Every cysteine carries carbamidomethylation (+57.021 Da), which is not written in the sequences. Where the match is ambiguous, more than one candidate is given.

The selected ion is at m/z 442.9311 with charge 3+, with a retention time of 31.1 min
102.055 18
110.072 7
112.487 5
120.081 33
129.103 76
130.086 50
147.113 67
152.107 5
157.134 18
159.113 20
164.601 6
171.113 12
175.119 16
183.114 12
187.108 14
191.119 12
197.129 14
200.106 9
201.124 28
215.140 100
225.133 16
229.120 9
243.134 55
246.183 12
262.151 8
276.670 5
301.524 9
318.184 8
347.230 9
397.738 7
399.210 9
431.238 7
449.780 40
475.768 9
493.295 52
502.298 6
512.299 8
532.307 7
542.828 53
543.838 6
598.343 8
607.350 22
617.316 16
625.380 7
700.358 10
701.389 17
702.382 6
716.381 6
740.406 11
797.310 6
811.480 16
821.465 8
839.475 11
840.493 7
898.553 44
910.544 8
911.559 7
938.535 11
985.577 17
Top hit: LEVSPLRGQTVK
Estimated confidence: 99%
Bond coverage: 8 of 11; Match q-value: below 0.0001; From protein: Dihydrolipoamide acetyltransferase component of pyruvate dehydrogenase complex (sucB, A0ABY6I6W8); Organism: Streptomyces peucetius; Measured neutral mass: 1325.771 Da; Order taken from the database: P5-R7, G8-Q9
Peak annotations: y1 (147.113); y2 (246.183); y3 (347.230); y5 (532.307); y8 (898.553); y8^2 (449.780); y9 (985.577); y9^2 (493.295); y10^2 (542.828); y11^2 (607.350); b2 (243.134); y1-18 (129.103); y1-17 (130.086); y11-18^2 (598.343); a2 (215.140); internal VS-28 (159.113); internal TV-18 (183.114); internal VS (187.108); internal TV (201.124); internal EV (229.120); Imm-E (102.055)

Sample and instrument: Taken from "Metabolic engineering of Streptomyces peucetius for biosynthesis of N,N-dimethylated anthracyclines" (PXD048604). Sampled organism(s): Streptomyces peucetius subsp. caesius. Protease: trypsin. The peptide ions were fragmented by HCD; the mass spectrometer was Q Exactive HF.